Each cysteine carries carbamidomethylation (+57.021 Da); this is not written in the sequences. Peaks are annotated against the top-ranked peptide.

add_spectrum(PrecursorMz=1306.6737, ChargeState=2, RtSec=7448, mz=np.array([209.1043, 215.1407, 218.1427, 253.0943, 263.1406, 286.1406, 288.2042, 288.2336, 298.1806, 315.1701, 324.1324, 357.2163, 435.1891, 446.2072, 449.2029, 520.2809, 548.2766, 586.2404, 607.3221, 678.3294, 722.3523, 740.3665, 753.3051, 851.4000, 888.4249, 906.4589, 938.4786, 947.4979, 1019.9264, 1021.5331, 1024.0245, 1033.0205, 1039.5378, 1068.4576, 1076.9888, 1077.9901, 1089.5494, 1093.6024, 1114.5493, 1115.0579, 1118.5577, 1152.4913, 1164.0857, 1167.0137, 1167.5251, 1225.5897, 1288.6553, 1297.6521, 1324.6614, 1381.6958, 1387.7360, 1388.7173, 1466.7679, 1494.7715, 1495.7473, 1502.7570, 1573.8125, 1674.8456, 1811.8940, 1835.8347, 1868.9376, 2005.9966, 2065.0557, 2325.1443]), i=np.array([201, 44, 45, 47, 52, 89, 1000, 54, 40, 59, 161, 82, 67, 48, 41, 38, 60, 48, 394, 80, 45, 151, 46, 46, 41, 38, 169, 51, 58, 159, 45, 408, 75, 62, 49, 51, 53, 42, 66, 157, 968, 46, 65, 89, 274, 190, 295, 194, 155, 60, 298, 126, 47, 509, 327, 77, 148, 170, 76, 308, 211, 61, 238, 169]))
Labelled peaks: y2 = 288.2042 | y5 = 607.3221 | y6 = 722.3523 | y7 = 851.4000 | y10 = 1118.5577 | y12 = 1288.6553 | y13 = 1387.7360 | y14 = 1502.7570 | y15 = 1573.8125 | y16 = 1674.8456 | y17 = 1811.8940 | y17++ = 906.4589 | y18 = 1868.9376 | y20 = 2065.0557 | y20++ = 1033.0205 | y21++ = 1114.5493 | y22++ = 1164.0857 | b3 = 286.1406 | b5 = 548.2766 | b9 = 938.4786 | b10 = 1039.5378 | b12 = 1225.5897 | b13 = 1324.6614 | b14 = 1381.6958 | b15 = 1494.7715 | b20 = 2005.9966 | b23 = 2325.1443 | y20-H2O++ = 1024.0245 | b10-H2O = 1021.5331 | a5 = 520.2809 | a15 = 1466.7679 | prec-H2O++ = 1297.6521 | int. VY = 263.1406 | int. GDVY = 435.1891 | y21++ iso1 = 1115.0579
Likeliest peptide: IGDVYPVGHTADVGIPGLEDFGDLR
Confidence: 90%
Mods: none
Formula: C117H178N30O38
Theoretical neutral mass: 2611.2918 Da
Bonds covered: 16 of 24
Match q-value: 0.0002
Protein: Calponin-homology (CH) domain-containing protein (NEMVEDRAFT_v1g239614, A7RNL3)
Residues: 2246-2270
Protein's organism: Nematostella vectensis
Residues whose order the peaks leave open: I1-D3, P6-V7, P16-L18, F21-D23, L24-R25

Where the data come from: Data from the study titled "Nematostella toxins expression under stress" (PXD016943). The analysed material came from Nematostella vectensis. Sample conditions: material: whole polyps (3 females pooled); strain: North Carolina population; treatment: control (20 °C, normal conditions). The protease here was trypsin. Precursors were fragmented using HCD; instrument: Q Exactive.